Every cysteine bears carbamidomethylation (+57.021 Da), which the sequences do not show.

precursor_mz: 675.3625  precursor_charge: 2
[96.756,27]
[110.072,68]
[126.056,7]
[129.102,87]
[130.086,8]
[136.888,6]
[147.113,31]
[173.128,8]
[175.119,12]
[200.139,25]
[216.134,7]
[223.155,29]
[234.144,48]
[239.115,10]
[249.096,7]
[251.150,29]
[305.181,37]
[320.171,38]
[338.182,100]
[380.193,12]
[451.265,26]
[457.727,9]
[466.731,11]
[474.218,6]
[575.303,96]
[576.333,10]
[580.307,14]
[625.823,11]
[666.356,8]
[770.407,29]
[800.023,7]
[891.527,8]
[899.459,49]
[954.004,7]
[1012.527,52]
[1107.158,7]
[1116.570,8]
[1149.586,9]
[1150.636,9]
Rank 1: VTHIEGHGTIASK
Probability: 0.99
Molecular formula: C58H96N18O19
Explained intensity: 87%
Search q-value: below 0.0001
Protein match: dihydrolipoyl dehydrogenase (TRIADDRAFT_63944, B3RY02)
Order not shown by the fragments: G6-H7, G8-T9
What each peak is:
  147.113 y(1)
  234.144 y(2)
  305.181 y(3)
  576.333 y(6)
  770.407 y(8)
  899.459 y(9)
  1012.527 y(10)
  1149.586 y(11)
  575.303 y(11)++
  625.823 y(12)++
  338.182 b(3)
  451.265 b(4)
  580.307 b(5)
  466.731 b(9)++
  1116.570 b(11)
  129.102 y(1)-H2O
  130.086 y(1)-NH3
  216.134 y(2)-H2O
  320.171 b(3)-H2O
  457.727 b(9)-H2O++
  173.128 a(2)
  666.356 parent-H2O++
  223.155 internal-HI-CO
  239.115 internal-TH
  251.150 internal-HI
  380.193 internal-HIE
  110.072 H immonium

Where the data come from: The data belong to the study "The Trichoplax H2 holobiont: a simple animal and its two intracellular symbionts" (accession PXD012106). The sample was obtained from Trichoplax sp. H2. FASP digestion of pooled Trichoplax (10 or 30 animals), 0.8-3 ug peptide, nanoLC 75 cm C18 column with 460 min gradient, Q Exactive Plus. Sample conditions: material: whole animals. Peptides were produced with trypsin as the protease. Note that fragmentation was by HCD.